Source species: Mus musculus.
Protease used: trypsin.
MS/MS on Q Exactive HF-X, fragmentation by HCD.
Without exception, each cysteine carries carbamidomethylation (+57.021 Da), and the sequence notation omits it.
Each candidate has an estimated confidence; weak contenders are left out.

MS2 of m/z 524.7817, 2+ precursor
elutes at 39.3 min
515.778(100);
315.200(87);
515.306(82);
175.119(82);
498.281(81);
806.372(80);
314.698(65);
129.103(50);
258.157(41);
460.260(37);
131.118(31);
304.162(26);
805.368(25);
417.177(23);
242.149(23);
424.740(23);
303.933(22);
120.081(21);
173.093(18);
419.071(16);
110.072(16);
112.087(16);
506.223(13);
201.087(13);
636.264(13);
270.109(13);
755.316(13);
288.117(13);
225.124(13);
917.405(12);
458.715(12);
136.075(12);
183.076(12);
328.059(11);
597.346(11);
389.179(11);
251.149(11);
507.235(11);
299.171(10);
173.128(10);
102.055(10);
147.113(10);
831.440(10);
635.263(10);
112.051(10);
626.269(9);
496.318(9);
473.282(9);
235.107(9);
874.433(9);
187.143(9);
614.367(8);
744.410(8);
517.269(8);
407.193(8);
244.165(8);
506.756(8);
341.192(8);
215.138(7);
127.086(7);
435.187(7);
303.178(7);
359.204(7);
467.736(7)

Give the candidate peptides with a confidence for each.
EASFVPSRR
Estimated confidence: very strong

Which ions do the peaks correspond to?
102.055  a1+
112.087  Imm-R-NH3
120.081  Imm-F
173.093  a2+
175.119  y1+
183.076  b2-H2O+
201.087  b2+
235.107  internal SF
258.157  y4++
270.109  b3-H2O+
288.117  b3+
299.171  y5-NH3++
341.192  internal PSR
407.193  a4+
417.177  b4-H2O+
424.740  y7++
435.187  b4+
460.260  y8++
498.281  y4-NH3+
515.306  y4+
515.778  prec-H2O++
597.346  y5-NH3+
614.367  y5+
744.410  y6-NH3+
831.440  y7-NH3+
874.433  b8+

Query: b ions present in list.
b2, b3, b4 and b8.

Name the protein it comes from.
Myosin-11 (Myh11, O08638), residues 1933 to 1941.